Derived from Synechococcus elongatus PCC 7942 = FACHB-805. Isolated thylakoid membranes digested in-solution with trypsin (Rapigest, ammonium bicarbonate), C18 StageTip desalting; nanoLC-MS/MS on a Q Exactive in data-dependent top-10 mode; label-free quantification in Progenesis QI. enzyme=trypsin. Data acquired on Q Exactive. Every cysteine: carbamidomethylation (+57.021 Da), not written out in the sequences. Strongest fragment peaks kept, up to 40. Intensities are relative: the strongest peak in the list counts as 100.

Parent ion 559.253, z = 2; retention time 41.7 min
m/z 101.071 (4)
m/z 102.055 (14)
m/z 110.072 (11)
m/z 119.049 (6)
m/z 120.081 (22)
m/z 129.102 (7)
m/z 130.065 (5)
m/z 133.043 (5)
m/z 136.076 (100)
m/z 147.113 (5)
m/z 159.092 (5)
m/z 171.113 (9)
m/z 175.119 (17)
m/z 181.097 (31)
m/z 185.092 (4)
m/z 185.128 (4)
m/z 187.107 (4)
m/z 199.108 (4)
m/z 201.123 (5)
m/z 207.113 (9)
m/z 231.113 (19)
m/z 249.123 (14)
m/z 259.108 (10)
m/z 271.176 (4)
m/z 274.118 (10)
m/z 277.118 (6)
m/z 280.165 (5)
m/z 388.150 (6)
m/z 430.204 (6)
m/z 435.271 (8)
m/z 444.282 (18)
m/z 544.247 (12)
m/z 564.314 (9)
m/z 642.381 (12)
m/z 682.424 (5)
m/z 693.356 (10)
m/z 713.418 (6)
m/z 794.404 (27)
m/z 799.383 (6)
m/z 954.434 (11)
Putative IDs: {"YCTEEFLR": "99%"}
Chemical formula: C49H72N12O16S; Explained intensity: 54%; Cleavages seen: 6 of 7; Order not shown by the fragments: F6-L7
Peaks accounted for:
imm. E 102.055
imm. F 120.081
imm. C(cam) 133.043
imm. Y 136.076
y1 175.119
internal-EF-28 249.123
internal-EF-18 259.108
y2-17 271.176
internal-EF 277.118
y3 435.271
y4 564.314
y5 693.356
y6 794.404
y7 954.434